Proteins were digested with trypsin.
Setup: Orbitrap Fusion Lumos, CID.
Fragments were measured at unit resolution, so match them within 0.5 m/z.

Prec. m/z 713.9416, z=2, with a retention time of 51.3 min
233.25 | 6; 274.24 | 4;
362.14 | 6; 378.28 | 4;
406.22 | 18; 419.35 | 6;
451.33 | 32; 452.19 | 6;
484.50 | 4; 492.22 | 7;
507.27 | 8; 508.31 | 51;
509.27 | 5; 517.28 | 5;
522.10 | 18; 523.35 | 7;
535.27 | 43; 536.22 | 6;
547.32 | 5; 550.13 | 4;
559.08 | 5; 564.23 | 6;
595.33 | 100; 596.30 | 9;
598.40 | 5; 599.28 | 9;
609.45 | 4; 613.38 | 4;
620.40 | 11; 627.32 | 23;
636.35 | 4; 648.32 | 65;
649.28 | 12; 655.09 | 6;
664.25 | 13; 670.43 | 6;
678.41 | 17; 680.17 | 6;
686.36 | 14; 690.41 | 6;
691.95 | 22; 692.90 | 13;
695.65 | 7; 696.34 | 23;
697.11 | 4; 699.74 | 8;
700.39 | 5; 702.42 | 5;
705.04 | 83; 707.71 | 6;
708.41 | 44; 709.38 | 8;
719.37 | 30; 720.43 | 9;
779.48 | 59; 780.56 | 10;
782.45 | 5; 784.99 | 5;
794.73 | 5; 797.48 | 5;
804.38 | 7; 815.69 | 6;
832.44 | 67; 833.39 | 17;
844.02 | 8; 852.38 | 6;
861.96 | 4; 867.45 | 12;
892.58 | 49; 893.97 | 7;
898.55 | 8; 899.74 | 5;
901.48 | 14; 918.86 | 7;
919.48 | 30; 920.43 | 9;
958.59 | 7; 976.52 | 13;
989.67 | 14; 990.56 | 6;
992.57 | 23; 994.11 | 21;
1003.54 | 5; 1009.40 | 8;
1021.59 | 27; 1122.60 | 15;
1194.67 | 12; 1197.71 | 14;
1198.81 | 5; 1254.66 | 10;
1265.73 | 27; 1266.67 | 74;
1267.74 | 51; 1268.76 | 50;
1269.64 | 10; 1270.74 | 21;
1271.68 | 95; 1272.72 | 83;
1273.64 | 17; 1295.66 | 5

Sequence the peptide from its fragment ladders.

Taking the precursor at m/z 713.9416 with its charge of 2+, we get a neutral mass of 1425.869 Da.

y series, read from the C-terminus, beginning at water plus a proton (19.018):
y1 451.33: +432.31 = K(+304.21)
y2 508.31: +56.98 = G
y3 595.33: +87.02 = S
y4 708.41: +113.08 = L/I
y5 779.48: +71.07 = A
y6 892.58: +113.10 = L/I
y7 1021.59: +129.01 = E
Final y -> MH+: 405.29 = T with the terminal +304.21

b series, N-terminal residue first, counted from a proton (1.007):
b1 406.22: +405.21 = T with the terminal +304.21
b2 535.27: +129.05 = E
b3 648.32: +113.05 = L/I
b4 719.37: +71.05 = A
b5 832.44: +113.07 = L/I
b6 919.48: +87.04 = S
b7 976.52: +57.04 = G
From the final b ion to the whole peptide (MH+ minus water): 432.35 = K(+304.21)

The matching peptide is [TMTpro]-TEIALSGK[TMTpro]; 1425.869 Da is its calculated mass. Caveat: nothing in these steps tells L from I.

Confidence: 99%
Peaks accounted for:
378.28 a1
406.22 b1
451.33 y1
452.19 y1+i
507.27 a2
508.31 y2
509.27 y2+i
517.28 b2-H2O
535.27 b2
536.22 b2+i
595.33 y3
596.30 y3+i
620.40 a3
648.32 b3
649.28 b3+i
690.41 y4-H2O
705.04 precursor-H2O^2
708.41 y4
709.38 y4+i
719.37 b4
720.43 b4+i
779.48 y5
780.56 y5+i
832.44 b5
833.39 b5+i
892.58 y6
901.48 b6-H2O
919.48 b6
920.43 b6+i
958.59 b7-H2O
976.52 b7
1003.54 y7-H2O
1021.59 y7